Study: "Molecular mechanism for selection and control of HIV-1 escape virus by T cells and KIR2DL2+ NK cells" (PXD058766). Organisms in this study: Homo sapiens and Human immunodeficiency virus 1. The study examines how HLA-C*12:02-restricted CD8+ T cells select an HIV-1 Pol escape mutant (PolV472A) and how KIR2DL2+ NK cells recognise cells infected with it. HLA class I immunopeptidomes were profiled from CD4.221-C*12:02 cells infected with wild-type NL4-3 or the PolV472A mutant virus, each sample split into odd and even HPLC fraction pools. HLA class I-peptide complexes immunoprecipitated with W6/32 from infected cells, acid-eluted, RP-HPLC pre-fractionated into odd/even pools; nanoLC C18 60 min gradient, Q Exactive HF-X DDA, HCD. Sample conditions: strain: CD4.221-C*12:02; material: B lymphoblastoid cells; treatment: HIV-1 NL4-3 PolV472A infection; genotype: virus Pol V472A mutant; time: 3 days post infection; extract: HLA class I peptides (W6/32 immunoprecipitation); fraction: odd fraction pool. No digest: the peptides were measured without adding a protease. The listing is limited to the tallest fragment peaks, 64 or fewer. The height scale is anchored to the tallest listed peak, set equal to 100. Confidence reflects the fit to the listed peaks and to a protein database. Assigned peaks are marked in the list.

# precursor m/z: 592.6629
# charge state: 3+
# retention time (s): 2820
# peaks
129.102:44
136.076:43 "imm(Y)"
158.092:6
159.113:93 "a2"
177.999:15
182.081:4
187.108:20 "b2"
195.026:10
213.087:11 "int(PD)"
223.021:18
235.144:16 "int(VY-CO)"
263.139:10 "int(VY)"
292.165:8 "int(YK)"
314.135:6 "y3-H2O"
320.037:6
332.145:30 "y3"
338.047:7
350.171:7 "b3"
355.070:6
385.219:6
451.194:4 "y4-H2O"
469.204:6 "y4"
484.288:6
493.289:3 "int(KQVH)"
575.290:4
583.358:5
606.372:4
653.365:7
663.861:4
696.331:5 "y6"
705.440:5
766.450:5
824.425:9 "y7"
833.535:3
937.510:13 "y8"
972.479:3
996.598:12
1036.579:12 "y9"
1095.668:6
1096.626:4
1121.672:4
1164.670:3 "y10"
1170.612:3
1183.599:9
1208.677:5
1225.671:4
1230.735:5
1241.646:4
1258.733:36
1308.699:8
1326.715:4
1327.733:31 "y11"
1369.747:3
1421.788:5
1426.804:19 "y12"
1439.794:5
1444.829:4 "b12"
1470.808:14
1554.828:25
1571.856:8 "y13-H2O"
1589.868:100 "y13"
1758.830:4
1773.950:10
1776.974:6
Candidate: SVYVYKVLKQVHPDT
P(correct): 99%
Mods: none
Error: +2.9 ppm
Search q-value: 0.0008